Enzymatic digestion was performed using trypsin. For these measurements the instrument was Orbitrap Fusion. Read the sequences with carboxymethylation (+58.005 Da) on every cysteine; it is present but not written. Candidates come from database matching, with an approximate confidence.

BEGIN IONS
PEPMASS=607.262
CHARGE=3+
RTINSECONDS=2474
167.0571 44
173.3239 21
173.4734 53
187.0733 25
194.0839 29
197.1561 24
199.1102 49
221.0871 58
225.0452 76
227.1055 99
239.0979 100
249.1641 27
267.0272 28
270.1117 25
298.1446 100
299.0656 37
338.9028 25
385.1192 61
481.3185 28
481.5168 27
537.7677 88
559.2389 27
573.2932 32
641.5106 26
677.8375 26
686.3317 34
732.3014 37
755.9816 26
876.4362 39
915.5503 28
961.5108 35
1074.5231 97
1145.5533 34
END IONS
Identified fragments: 1074.5231 y9+; 537.7677 y9++; 1145.5533 y10+ +A; 686.3317 y12++ +PE; 187.0733 b2+ +EG; 270.1117 b3-H2O+; 298.1446 int. PEA
Likeliest peptide: EGTCPEAPTDECKPVK (0.90)
Modifications: only the fixed ones | Chemical formula: C74H118N18O31S2 | Monoisotopic mass: 1818.7652 Da | Intensity explained: 28% | Backbone bonds with an ion: 4 of 15 | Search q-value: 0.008 | Stretches of unproven order: E1-G2, T3-C4, P5-E6, P8-K16